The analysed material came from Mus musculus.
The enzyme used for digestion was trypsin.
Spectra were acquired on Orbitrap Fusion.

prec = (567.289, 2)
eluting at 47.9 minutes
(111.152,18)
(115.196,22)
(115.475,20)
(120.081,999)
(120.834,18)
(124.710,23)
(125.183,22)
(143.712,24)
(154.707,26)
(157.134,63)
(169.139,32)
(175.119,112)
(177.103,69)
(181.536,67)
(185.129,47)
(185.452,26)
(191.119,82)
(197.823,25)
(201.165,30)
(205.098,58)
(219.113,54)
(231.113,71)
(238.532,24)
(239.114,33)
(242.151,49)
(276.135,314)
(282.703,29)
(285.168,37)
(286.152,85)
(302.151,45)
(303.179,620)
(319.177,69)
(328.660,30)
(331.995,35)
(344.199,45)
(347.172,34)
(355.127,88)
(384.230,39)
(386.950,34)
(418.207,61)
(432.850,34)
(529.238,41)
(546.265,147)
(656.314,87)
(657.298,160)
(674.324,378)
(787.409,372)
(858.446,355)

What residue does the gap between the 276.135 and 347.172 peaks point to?
gap=71.037; residue=alanine (A); residue mass=71.037

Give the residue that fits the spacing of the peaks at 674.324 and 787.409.
Spacing 113.085 -> leucine or isoleucine (L/I), residue mass 113.084.

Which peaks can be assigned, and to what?
175.12	y1+ +R
303.18	y2+ +Q
418.21	y3+ +D
546.27	y4+ +Q
674.32	y5+ +Q
787.41	y6+ +L
858.45	y7+ +A
276.14	b3+ +AGF
347.17	b4+ +A
285.17	y2-H2O+
286.15	y2-NH3+
529.24	y4-NH3+
656.31	y5-H2O+
657.30	y5-NH3+
328.66	y5-H2O++
319.18	a4+
157.13	int(AL-CO)
177.10	int(GF-CO)
185.13	int(AL)
191.12	int(FA-CO)
205.10	int(GF)
219.11	int(FA)
242.15	int(LQ)
120.08	imm F

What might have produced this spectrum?
AGFALQQDQR, 99%

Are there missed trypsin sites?
No site was missed.

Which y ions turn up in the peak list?
y1, y2, y3, y4, y5, y6 and y7.